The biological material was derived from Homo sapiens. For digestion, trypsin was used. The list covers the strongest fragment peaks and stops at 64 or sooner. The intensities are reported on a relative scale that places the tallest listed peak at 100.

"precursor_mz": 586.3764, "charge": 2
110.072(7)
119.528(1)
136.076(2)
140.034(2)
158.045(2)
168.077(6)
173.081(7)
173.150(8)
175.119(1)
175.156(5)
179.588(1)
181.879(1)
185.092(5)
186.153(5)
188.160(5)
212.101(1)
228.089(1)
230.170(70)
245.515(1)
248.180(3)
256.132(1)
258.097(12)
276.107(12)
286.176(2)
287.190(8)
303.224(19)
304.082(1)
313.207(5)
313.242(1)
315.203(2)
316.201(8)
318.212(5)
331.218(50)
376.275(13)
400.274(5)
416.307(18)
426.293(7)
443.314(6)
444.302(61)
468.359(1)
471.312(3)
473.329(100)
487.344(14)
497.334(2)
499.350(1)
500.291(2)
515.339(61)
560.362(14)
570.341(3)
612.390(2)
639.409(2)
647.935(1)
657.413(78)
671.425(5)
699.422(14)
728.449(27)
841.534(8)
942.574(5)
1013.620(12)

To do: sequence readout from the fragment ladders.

The precursor m/z of 586.3764 at charge 2+ translates to a neutral mass of 1170.738 Da.

The y-ion series, read from the C-terminus, with a start of 19.018 (water plus a proton):
y1 376.275: +357.257 = K(+229.16)
y2 473.329: +97.054 = P
y3 560.362: +87.033 = S
y4 657.413: +97.051 = P
y5 728.449: +71.036 = A
y6 841.534: +113.085 = L/I
Intact peptide (MH+) less the final y ion: 330.21 = T with the terminal +229.16

With a proton (1.007) as the starting point, the b ladder from the N-terminus reads:
b1 331.218: +330.211 = T with the terminal +229.16
b2 444.302: +113.084 = L/I
b3 515.339: +71.037 = A
b4 612.390: +97.051 = P
b5 699.422: +87.032 = S
The last b ion falls 454.31 short of MH+ minus water, which corresponds to possibly K(+229.16) + P

The sequence assigned to this spectrum is [TMT6plex]-TLAPSPK[TMT6plex], and its computed mass is 1170.738 Da. The ladders do not distinguish L from I.

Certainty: confident, 99%
Fragment assignments: 376.275 is y1+ +K[TMT6plex], 473.329 is y2+ +P, 560.362 is y3+ +S, 657.413 is y4+ +P, 728.449 is y5+ +A, 841.534 is y6+ +L, 331.218 is b1+ +[TMT6plex]-T, 444.302 is b2+ +L, 515.339 is b3+ +A, 612.390 is b4+ +P, 699.422 is b5+ +S, 639.409 is y4-H2O+, 426.293 is b2-H2O+, 303.224 is a1+, 416.307 is a2+, 487.344 is a3+, 671.425 is a5+, 185.092 is internal PS, 230.170 is cleaved tag